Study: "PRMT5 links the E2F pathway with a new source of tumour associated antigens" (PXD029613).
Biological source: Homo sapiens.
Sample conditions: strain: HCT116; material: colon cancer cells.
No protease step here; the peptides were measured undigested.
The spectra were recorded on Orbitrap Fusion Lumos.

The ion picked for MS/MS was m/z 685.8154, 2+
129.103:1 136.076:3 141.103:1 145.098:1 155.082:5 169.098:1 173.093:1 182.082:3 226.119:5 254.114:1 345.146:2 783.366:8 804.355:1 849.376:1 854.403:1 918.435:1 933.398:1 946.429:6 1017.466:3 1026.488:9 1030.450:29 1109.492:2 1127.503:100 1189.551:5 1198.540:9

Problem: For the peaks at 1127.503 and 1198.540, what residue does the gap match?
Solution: The interval measures 71.037 and matches alanine (A), residue mass 71.037.

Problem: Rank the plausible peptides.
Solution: ATAPPERTSDYY (0.99)

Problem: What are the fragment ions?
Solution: 136.08 imm(Y); 141.10 int(AP-CO); 145.10 a2; 155.08 b2-H2O; 169.10 int(AP); 173.09 b2; 182.08 y1; 226.12 b3-H2O; 345.15 y2; 804.36 y6; 933.40 y7; 1026.49 b10; 1030.45 y8; 1109.49 y9-H2O; 1127.50 y9; 1189.55 b11; 1198.54 y10

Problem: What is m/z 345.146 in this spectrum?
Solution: Assignment for m/z 345.146: y2, i.e. the last 2 residues (YY), charge 1+.

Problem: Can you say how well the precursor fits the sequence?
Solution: Computed m/z 685.8148, giving +0.9 ppm error.

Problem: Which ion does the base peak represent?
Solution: At m/z 1127.503 the ion is y9, which denotes the last 9 residues (PPERTSDYY), charge 1+.